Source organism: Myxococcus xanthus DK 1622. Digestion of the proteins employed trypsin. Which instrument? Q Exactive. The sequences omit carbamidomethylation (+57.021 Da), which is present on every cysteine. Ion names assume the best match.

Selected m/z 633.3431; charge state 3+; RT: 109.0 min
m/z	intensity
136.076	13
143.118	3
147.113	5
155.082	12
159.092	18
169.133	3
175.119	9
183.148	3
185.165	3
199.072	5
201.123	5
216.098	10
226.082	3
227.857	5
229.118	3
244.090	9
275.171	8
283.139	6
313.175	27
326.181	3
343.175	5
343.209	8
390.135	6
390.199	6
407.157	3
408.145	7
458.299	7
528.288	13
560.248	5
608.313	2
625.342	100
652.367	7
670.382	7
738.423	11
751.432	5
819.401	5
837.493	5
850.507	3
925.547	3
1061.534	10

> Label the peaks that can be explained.
175.119 y1+, 343.209 y3+, 528.288 y5+, 625.342 y6+, 313.175 y6++, 738.423 y7+, 837.493 y8+, 343.175 b3+, 819.401 b7+, 1061.534 b9+, 326.181 y3-NH3+, 608.313 y6-NH3+, 155.082 internal-PG, 201.123 internal-DL-CO, 229.118 internal-DL, 283.139 internal-PGQ, 159.092 imm. W

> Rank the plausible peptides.
VGWLFTDLEVLPGQPAR
Est. probability: 99%

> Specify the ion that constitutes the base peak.
You are looking at y6+ at m/z 625.342, which corresponds to the last 6 residues (PGQPAR), charge 1+.

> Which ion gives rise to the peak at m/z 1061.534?
For m/z 1061.534, the assignment is b9+: the first 9 residues (VGWLFTDLE), charge 1+.